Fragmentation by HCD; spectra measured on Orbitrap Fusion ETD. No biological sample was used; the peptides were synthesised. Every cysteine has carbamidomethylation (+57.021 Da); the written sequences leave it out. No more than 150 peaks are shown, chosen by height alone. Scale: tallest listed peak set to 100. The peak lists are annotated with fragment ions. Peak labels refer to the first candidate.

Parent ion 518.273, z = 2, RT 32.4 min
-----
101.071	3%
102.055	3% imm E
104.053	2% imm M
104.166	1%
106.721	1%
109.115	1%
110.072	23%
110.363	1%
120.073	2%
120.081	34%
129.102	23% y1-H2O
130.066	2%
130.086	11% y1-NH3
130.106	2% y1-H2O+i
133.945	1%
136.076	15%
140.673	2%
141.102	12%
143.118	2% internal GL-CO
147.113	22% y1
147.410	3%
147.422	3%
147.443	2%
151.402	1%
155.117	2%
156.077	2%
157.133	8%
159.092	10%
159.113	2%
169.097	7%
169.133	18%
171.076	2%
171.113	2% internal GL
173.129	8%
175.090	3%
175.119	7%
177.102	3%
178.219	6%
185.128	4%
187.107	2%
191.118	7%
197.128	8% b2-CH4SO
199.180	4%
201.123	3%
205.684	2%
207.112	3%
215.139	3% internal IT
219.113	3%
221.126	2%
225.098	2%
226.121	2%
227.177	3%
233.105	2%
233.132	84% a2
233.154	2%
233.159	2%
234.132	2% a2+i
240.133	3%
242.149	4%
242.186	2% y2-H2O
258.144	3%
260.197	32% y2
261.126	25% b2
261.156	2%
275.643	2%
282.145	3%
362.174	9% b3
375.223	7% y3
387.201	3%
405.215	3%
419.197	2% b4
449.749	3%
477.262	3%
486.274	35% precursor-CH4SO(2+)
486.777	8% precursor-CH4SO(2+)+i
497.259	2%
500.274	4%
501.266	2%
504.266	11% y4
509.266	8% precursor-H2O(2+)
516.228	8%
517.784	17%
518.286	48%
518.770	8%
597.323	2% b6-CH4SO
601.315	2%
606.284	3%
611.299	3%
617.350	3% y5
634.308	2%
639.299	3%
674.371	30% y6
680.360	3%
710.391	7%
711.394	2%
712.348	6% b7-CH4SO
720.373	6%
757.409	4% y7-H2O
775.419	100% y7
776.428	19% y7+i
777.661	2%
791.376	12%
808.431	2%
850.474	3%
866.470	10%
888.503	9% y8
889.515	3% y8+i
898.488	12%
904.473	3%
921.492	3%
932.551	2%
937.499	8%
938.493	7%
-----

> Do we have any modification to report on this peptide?
Yes: oxidation on M1.

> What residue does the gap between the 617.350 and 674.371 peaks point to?
It works out to 57.021, which fits glycine (G) (residue mass 57.021).

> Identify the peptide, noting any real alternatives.
M(ox)ITGLEDLK - 99%